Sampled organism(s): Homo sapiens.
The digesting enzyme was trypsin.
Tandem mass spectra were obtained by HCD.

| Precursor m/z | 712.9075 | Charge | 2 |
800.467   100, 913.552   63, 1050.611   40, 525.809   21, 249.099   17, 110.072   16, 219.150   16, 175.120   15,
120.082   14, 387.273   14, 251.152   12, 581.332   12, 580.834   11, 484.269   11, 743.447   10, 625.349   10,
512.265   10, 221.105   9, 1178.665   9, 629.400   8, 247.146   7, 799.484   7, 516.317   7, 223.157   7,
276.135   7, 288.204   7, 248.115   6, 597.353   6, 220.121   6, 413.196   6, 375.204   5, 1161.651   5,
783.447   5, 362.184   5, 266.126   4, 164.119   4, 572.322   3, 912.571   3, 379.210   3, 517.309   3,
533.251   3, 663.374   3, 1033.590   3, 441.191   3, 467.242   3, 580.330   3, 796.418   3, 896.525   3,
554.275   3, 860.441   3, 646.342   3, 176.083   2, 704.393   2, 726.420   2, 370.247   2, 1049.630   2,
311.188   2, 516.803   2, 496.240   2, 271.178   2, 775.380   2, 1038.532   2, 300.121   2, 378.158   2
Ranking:
#1 VFQHLGNLQ(deam)VLR: almost certain
Modified residues: deamidation on Q9 | Calculated mass: 1423.7936 Da | Mass error: +4.8 ppm | Share of listed intensity explained: 81% | Species: Homo sapiens | Order not fixed by the main ion series: none
Peak labels: 175.120 -> y1, 288.204 -> y2, 387.273 -> y3, 516.317 -> y4, 629.400 -> y5, 743.447 -> y6, 800.467 -> y7, 913.552 -> y8, 1050.611 -> y9, 525.809 -> y9^2, 1178.665 -> y10, 663.374 -> y11^2, 247.146 -> b2, 375.204 -> b3, 512.265 -> b4, 625.349 -> b5, 796.418 -> b7, 271.178 -> y2-NH3, 370.247 -> y3-NH3, 726.420 -> y6-NH3, 783.447 -> y7-NH3, 896.525 -> y8-NH3, 1033.590 -> y9-NH3, 1161.651 -> y10-NH3, 581.332 -> y10-NH3^2, 219.150 -> a2, 484.269 -> a4, 597.353 -> a5, 704.393 -> p-NH3^2, 223.157 -> internal HL-CO, 251.152 -> internal HL, 266.126 -> internal QH, 276.135 -> internal FQ, 379.210 -> internal QHL, 413.196 -> internal FQH, 110.072 -> H immonium, 120.082 -> F immonium